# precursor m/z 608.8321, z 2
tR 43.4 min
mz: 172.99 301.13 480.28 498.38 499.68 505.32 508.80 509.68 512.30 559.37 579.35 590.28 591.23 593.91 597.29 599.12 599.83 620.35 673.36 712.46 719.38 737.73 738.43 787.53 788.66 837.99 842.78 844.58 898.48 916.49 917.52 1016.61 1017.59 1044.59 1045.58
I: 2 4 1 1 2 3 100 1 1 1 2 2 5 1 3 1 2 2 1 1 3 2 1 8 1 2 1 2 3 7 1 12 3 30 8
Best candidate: SIPSLVDGFKPG
Estimated confidence: 99%
Modifications: none
Chemical formula: C56H89N13O17
Matched intensity: 81%
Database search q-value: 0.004
Observed mass: 1215.650 Da
Specificity: one end was not made by the enzyme
Residues whose order the peaks leave open: S1-I2, P3-L5, G8-F9, P11-G12
Fragment annotation: y3 (301.13), y5 (505.32), y10(2+) (508.80), b6 (597.29), y6 (620.35), y7 (719.38), b9-H2O (898.48), b9 (916.49), b9+i (917.52), y10 (1016.61), y10+i (1017.59), b10 (1044.59), b10+i (1045.58)

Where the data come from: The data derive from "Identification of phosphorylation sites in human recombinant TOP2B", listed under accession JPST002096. This sample is of Homo sapiens origin. The sample: strain: HEK293 (protein source); material: recombinant deubiquitinated TOP2B protein, gel band; treatment: none (ERK storage buffer); method: nano C18 LC-MS/MS, LTQ-Orbitrap Velos Pro, CID top-10. Proteins were cut into peptides with trypsin. Precursors were fragmented using CID. Fragments were measured at unit resolution, so match them within 0.5 m/z.